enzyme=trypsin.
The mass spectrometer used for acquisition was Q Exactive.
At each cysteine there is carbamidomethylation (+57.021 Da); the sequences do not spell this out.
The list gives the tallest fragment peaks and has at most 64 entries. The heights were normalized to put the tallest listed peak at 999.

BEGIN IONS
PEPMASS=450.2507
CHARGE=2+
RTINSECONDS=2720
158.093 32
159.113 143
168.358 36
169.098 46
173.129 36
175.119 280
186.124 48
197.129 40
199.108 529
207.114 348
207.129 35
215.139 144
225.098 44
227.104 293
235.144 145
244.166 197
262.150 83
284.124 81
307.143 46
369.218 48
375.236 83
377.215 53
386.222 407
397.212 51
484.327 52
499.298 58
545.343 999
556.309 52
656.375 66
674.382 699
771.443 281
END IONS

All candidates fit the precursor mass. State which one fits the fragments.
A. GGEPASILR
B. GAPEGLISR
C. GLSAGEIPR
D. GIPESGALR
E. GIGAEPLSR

B, i.e. GAPEGLISR.

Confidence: 99%
Labelled peaks: 545.34 y5, 674.38 y6, 199.11 internal PE-CO, 386.22 y7(2+), 227.10 internal PE, 771.44 y7, 175.12 y1, 262.15 y2, 375.24 y3, 284.12 internal PEG, 656.38 y6-H2O, 377.22 y7-H2O(2+), 397.21 internal PEGL, 169.10 internal AP, 158.09 y1-NH3